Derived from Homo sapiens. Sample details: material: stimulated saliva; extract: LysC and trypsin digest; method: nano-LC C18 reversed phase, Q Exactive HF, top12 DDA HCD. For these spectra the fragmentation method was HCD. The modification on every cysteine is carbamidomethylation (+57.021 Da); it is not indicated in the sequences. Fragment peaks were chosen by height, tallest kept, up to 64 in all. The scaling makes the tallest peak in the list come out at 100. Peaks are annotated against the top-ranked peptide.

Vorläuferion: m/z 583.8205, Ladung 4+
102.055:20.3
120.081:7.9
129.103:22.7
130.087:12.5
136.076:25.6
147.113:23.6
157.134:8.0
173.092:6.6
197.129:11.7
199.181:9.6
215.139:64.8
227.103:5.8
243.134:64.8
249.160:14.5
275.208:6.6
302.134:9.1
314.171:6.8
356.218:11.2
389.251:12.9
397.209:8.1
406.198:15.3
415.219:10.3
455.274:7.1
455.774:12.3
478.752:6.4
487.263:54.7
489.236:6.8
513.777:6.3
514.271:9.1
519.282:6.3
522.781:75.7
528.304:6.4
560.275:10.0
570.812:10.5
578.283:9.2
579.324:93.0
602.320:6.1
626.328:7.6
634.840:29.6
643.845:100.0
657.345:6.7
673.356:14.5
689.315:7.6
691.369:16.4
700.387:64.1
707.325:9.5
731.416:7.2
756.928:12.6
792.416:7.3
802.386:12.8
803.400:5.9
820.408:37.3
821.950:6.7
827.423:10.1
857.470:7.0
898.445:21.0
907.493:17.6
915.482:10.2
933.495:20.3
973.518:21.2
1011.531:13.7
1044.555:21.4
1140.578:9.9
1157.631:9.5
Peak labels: 147.113: y1; 275.208: y2; 389.251: y3; 731.416: y6; 973.518: y9; 487.263: y9++; 1044.555: y10; 522.781: y10++; 1157.631: y11; 579.324: y11++; 643.845: y12++; 700.387: y13++; 756.928: y14++; 907.493: y17++; 243.134: b2; 406.198: b3; 519.282: b4; 691.369: b6; 820.408: b7; 933.495: b8; 129.103: y1-H2O; 130.087: y1-NH3; 478.752: y9-NH3++; 513.777: y10-H2O++; 514.271: y10-NH3++; 570.812: y11-NH3++; 634.840: y12-H2O++; 602.320: b5-H2O; 673.356: b6-H2O; 915.482: b8-H2O; 215.139: a2; 792.416: a7; 173.092: internal TA; 302.134: internal TAE; 314.171: internal AEI; 356.218: internal EIL; 415.219: internal LTAE; 102.055: imm E; 136.076: imm Y
Candidate sequences:
- LEYLTAEILELAGNAARDNKK [confident, 99%]
Theoretical neutral mass: 2331.2434 Da
Intensity explained: 80%
Measured neutral mass: 2331.253 Da
Stretches of unproven order: L1-E2, T5-A6, G13-A15, A16-D18